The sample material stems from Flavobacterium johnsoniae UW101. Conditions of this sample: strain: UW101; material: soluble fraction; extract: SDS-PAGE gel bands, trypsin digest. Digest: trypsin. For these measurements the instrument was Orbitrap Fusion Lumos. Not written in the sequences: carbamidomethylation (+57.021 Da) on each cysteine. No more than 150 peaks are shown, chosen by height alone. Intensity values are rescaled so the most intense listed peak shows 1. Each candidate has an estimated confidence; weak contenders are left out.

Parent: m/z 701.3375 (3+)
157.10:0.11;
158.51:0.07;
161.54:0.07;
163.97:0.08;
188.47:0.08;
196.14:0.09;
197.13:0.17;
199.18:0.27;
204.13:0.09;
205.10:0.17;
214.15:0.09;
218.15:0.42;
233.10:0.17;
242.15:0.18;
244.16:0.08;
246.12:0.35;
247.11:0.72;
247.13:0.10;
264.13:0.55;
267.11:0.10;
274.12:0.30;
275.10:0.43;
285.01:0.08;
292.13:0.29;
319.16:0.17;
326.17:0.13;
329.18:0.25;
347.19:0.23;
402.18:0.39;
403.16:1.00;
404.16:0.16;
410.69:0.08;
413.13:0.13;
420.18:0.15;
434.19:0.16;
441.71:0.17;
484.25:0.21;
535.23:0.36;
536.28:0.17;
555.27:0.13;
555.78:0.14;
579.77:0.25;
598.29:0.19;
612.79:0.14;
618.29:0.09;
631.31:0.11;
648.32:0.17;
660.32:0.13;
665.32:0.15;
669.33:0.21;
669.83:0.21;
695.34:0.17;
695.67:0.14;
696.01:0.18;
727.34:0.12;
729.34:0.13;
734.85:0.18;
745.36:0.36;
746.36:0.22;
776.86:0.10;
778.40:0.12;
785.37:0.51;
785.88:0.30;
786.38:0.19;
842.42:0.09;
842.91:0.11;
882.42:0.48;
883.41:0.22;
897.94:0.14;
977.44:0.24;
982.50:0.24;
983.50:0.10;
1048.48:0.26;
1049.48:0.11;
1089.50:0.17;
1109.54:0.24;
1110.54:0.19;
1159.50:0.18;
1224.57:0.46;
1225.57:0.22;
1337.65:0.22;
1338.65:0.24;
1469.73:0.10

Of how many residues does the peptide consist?
The peptide has 17 residues.

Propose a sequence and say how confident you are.
QYQITMLDNLHNFHEAK
Match probability: 99%
Not ruled out: none in contention

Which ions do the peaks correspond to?
403.16 [b3-17] | 264.13 [a2] | 785.37 [y13(2+)] | 882.42 [y7] | 1224.57 [y10] | 275.10 [b2-17] | 218.15 [y2] | 402.18 [b3-18] | 745.36 [y6] | 274.12 [b2-18] | 785.88 [y13(2+)+i] | 292.13 [b2] | 329.18 [y3-18] | 1109.54 [y9] | 1338.65 [y11+i] | 347.19 [y3] | 1225.57 [y10+i] | 746.36 [y6+i] | 883.41 [y7+i] | 1337.65 [y11] | 484.25 [y4] | 669.33 [y11(2+)] | 669.83 [y11(2+)+i] | 786.38 [y13(2+)+2i] | 1110.54 [y9+i] | 696.01 [parent-18(3+)+2i] | 242.15 [int QI] | 734.85 [y12(2+)] | 1089.50 [b9-18] | 695.34 [parent-18(3+)] | 441.71 [y7(2+)] | 205.10 [int TM-28] | 233.10 [int TM] | 404.16 [b3-17+i] | 420.18 [b3] | 612.79 [y10(2+)] | 555.78 [y9(2+)+i] | 695.67 [parent-18(3+)+i] | 660.32 [y11-18(2+)] | 555.27 [y9(2+)] | 727.34 [y6-18] | 631.31 [y5] | 267.11 [int HE] | 776.86 [y13-17(2+)] | 214.15 [int QI-28]